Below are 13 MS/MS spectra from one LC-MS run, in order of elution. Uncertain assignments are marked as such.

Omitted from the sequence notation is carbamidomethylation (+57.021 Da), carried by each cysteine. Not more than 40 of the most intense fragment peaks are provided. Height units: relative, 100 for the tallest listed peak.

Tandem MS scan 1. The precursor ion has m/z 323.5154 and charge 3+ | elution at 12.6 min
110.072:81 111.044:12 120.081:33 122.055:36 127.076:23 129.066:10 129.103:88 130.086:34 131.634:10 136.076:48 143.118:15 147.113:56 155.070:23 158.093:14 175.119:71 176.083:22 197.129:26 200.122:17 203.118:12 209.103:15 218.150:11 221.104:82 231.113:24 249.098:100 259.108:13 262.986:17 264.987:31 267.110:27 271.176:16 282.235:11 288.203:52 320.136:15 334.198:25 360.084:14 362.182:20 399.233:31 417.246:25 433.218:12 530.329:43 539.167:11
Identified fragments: no ion series assigned
Assignment: unassigned

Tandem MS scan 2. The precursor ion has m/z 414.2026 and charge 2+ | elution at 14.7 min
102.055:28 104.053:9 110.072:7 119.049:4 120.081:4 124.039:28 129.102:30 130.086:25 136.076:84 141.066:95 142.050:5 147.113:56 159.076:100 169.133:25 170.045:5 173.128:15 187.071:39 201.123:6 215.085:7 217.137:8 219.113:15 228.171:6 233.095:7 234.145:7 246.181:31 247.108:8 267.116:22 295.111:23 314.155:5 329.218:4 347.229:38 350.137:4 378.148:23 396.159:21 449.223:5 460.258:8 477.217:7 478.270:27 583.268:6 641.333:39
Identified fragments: 147.113 = y1, 246.181 = y2, 347.229 = y3, 478.270 = y4, 641.333 = y5, 187.071 = b2, 350.137 = b3, 129.102 = y1-H2O, 130.086 = y1-NH3, 228.171 = y2-H2O, 329.218 = y3-H2O, 460.258 = y4-H2O, 159.076 = a2, 173.128 = TV-CO internal, 201.123 = TV internal, 215.085 = MT-H2O internal, 233.095 = MT internal, 267.116 = YM-CO internal, 295.111 = YM internal, 378.148 = YMT-H2O internal, 396.159 = YMT internal, 102.055 = imm(E), 104.053 = imm(M), 136.076 = imm(Y)
Assignment: GEYMTVK [fairly confident, 90%]
Explained intensity: 74%

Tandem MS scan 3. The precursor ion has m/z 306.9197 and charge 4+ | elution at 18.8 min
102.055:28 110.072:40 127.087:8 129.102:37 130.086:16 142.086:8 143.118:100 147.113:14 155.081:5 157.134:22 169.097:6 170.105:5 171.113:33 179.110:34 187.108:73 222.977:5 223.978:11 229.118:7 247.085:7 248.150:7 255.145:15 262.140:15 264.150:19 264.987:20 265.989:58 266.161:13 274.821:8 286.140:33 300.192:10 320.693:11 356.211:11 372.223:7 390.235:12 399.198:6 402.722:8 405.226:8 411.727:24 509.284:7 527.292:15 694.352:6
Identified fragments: 147.113 = y1, 262.140 = y2, 390.235 = y3, 527.292 = y4, 264.150 = y4++, 320.693 = y5++, 356.211 = y6++, 171.113 = b2, 286.140 = b3, 129.102 = y1-H2O, 130.086 = y1-NH3, 372.223 = y3-H2O, 187.108 = y3-NH3++, 509.284 = y4-H2O, 255.145 = y4-H2O++, 411.727 = y7-H2O++, 143.118 = a2, 229.118 = ID internal, 266.161 = HK internal, 102.055 = imm(E), 110.072 = imm(H)
Assignment: GIDVEALHKDK [confident, 99%]
Explained intensity: 69%
Protein's organism: Salmo salar

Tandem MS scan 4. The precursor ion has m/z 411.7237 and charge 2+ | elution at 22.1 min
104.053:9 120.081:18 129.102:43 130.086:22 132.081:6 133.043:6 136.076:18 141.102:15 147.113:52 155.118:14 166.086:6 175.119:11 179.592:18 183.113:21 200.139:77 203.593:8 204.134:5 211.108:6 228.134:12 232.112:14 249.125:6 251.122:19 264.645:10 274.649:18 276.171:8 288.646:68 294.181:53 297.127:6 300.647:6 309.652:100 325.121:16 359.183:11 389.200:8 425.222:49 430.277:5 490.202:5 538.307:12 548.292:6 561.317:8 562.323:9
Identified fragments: no ion series assigned
Assignment: unidentified

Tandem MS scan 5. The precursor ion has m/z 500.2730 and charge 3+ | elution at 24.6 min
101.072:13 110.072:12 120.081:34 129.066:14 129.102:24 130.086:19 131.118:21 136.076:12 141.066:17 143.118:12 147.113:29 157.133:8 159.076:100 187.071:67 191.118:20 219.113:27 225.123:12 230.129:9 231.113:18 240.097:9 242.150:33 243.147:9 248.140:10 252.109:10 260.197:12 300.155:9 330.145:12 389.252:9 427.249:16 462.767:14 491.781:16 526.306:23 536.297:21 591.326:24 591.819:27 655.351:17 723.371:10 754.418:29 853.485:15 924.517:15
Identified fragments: 147.113 = y1, 389.252 = y3, 526.306 = y4, 655.351 = y5, 754.418 = y6, 853.485 = y7, 427.249 = y7++, 924.517 = y8, 462.767 = y8++, 536.297 = y9++, 187.071 = b2, 300.155 = b3, 129.102 = y1-H2O, 130.086 = y1-NH3, 591.326 = y10-H2O++, 591.819 = y10-NH3++, 159.076 = a2, 191.118 = FA-CO internal, 219.113 = FA internal, 242.150 = LQ internal, 243.147 = NK internal, 252.109 = HN internal, 101.072 = imm(Q), 110.072 = imm(H), 120.081 = imm(F)
Assignment: DALQFAVVEHNKK [confident, 99%]
Explained intensity: 76%
Protein's organism: Salmo salar

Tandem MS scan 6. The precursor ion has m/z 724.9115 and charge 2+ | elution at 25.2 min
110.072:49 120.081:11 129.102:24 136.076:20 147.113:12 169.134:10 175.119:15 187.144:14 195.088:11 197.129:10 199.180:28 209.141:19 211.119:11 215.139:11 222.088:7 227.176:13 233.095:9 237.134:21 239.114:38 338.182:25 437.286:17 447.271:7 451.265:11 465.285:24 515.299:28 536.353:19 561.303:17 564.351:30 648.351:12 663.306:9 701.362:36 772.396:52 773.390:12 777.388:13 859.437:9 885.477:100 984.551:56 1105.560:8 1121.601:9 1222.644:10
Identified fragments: 175.119 = y1, 515.299 = y5, 701.362 = y7, 772.396 = y8, 885.477 = y9, 984.551 = y10, 1121.601 = y11, 561.303 = y11++, 1222.644 = y12, 227.176 = b2, 465.285 = b4, 564.351 = b5, 447.271 = b4-H2O, 199.180 = a2, 437.286 = a4, 536.353 = a5, 169.134 = PV-CO internal, 187.144 = IT-CO internal, 197.129 = PV internal, 209.141 = HV-CO internal, 211.119 = TH-CO internal, 215.139 = IT internal, 237.134 = HV internal, 239.114 = TH internal, 338.182 = THV internal, 451.265 = ITHV internal, 110.072 = imm(H)
Assignment: LITHVLAGEPVGSR [confident, 99%]
Explained intensity: 81%
Protein's organism: Salmo salar

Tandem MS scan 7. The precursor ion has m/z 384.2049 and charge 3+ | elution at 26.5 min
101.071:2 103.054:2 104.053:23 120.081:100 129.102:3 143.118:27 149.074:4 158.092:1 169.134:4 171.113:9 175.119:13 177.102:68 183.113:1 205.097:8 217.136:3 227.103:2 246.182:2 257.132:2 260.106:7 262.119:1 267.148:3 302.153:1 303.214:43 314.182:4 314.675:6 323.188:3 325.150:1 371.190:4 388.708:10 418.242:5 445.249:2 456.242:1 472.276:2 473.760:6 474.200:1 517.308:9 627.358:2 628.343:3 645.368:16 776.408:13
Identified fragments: 175.119 = y1, 303.214 = y2, 418.242 = y3, 517.308 = y4, 645.368 = y5, 323.188 = y5++, 776.408 = y6, 388.708 = y6++, 445.249 = y7++, 473.760 = y8++, 205.097 = b2, 262.119 = b3, 158.092 = y1-NH3, 627.358 = y5-H2O, 628.343 = y5-NH3, 314.182 = y5-H2O++, 314.675 = y5-NH3++, 177.102 = a2, 143.118 = GL-CO internal, 171.113 = GL internal, 260.106 = MQ internal, 302.153 = GLM internal, 474.200 = MQVD internal, 101.071 = imm(Q), 104.053 = imm(M), 120.081 = imm(F)
Assignment: GFGLMQVDKR [confident, 99%]
Explained intensity: 92%

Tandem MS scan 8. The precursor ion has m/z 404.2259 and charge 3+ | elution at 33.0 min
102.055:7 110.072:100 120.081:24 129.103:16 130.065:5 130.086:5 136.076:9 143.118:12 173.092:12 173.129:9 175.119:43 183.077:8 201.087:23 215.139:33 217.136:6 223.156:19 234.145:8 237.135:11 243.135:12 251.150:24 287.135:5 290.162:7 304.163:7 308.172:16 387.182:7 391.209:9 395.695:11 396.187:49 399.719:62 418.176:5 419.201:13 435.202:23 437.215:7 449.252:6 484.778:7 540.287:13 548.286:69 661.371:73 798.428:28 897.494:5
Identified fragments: 175.119 = y1, 304.163 = y2, 435.202 = y3, 548.286 = y4, 661.371 = y5, 798.428 = y6, 399.719 = y6++, 897.494 = y7, 449.252 = y7++, 243.135 = b2, 287.135 = y2-NH3, 418.176 = y3-NH3, 391.209 = y6-NH3++, 540.287 = y9-H2O++, 215.139 = a2, 173.092 = EA-CO internal, 183.077 = EA-H2O internal, 201.087 = EA internal, 223.156 = HL-CO internal, 237.135 = VH internal, 251.150 = HL internal, 308.172 = AVH internal, 437.215 = EAVH internal, 102.055 = imm(E), 110.072 = imm(H)
Assignment: IEAVHLLMER [confident, 99%]
Explained intensity: 76%

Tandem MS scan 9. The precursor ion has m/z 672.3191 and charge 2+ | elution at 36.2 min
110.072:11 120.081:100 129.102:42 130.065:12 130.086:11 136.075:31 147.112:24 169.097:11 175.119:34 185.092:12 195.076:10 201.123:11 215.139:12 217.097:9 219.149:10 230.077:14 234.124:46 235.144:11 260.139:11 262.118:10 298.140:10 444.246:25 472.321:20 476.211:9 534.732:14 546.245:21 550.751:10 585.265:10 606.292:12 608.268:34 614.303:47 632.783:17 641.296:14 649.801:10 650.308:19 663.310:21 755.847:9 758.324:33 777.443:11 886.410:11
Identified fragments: no ion series assigned
Assignment: unassigned

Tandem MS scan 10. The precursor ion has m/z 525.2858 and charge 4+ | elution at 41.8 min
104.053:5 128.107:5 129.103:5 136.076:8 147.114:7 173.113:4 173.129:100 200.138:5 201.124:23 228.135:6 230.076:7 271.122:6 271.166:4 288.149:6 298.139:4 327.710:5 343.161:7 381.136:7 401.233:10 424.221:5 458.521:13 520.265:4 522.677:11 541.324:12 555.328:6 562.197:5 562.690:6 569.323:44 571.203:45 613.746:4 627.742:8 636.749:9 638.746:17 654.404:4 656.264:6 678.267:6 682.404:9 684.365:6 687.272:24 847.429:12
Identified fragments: no ion series assigned
Assignment: unidentified

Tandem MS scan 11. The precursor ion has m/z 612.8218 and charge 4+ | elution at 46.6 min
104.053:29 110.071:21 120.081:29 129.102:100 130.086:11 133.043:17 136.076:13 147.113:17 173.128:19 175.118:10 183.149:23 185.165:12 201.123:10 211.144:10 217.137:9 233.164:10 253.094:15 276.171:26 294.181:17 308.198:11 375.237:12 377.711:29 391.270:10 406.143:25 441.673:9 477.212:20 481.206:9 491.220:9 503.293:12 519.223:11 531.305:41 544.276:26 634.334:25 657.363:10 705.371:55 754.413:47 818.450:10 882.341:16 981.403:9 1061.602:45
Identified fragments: 147.113 = y1, 294.181 = y2, 544.276 = y4, 657.363 = y5, 754.413 = y6, 377.711 = y6++, 1061.602 = y9, 531.305 = y9++, 481.206 = b4, 129.102 = y1-H2O, 130.086 = y1-NH3, 276.171 = y2-H2O, 882.341 = b8-H2O, 441.673 = b8-H2O++, 981.403 = b9-H2O, 201.123 = a2, 183.149 = PL-CO internal, 211.144 = PL internal, 253.094 = DH internal, 308.198 = PPL internal, 110.071 = imm(H), 120.081 = imm(F), 133.043 = imm(C(cam)), 136.076 = imm(Y)
Assignment: IDHDTCGTVIFKPPLPISYFK [fairly confident, 90%]
Explained intensity: 67%
Protein's organism: Salmo salar

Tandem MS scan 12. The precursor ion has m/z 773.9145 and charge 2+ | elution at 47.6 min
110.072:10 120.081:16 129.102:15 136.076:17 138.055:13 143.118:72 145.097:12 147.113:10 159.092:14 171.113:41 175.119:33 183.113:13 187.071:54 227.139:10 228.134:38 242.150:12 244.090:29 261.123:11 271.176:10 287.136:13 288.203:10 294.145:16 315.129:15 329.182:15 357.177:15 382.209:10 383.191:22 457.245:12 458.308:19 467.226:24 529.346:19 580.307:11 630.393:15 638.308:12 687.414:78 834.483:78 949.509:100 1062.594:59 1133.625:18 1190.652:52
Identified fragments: no ion series assigned
Assignment: no peptide assigned

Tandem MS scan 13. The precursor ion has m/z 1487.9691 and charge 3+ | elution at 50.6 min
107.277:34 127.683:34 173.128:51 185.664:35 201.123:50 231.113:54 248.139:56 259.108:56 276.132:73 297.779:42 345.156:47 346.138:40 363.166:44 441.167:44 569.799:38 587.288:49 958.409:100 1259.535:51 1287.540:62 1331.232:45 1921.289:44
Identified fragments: 958.409 = y7, 1259.535 = y10, 1287.540 = y21++, 276.132 = b2, 363.166 = b3, 259.108 = b2-NH3, 345.156 = b3-H2O, 346.138 = b3-NH3, 587.288 = b5-H2O, 248.139 = a2, 173.128 = SL-CO internal, 201.123 = SL internal
Assignment: QFSLEPDNNISGGVEGEDCVVMESNTHAWSDVPCDFTYR [tentative, 60%]

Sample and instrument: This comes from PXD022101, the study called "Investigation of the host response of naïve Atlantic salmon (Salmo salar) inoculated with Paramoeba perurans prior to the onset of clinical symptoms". Derived from Salmo salar. Serum diluted in Tris/SDS buffer, reduced with DTT, FASP clean-up, iodoacetamide alkylation, trypsin digestion, C18 StageTip desalting; 60 min C18 nanoLC gradient, Q Exactive data-dependent top-12 HCD, label-free. The sample: material: blood serum. Protease used: trypsin. For these measurements the instrument was Q Exactive and fragmentation was done by HCD.